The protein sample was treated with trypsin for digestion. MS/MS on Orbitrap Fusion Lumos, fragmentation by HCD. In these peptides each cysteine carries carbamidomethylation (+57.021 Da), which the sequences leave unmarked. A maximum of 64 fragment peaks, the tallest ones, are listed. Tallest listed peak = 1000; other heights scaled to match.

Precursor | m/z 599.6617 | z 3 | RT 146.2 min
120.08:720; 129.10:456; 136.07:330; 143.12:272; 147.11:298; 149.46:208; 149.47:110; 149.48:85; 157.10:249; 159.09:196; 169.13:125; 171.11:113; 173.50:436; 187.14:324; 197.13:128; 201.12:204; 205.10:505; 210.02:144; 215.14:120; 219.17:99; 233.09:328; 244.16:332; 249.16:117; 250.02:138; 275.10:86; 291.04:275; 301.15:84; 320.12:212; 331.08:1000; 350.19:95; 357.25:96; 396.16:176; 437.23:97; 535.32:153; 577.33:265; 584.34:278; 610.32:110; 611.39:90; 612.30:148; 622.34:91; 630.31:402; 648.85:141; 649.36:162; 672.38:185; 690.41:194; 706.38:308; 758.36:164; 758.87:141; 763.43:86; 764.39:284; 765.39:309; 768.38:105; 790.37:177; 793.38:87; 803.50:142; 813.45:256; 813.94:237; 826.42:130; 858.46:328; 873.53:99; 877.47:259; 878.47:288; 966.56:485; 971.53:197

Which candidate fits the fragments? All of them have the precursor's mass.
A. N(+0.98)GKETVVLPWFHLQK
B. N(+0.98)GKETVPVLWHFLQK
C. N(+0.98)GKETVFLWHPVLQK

Result: B, N(+0.98)GKETVPVLWHFLQK.

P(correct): 0.95
Annotated peaks: imm. F = 120.08 | y1-H2O = 129.10 | y1 = 147.11 | imm. W = 159.09 | b3 = 301.15 | internal-LWH = 437.23 | y4 = 535.32 | y9++ = 584.34 | b6-H2O = 612.30 | b6 = 630.31 | y5 = 672.38 | b8 = 826.42 | y6 = 858.46 | y7 = 971.53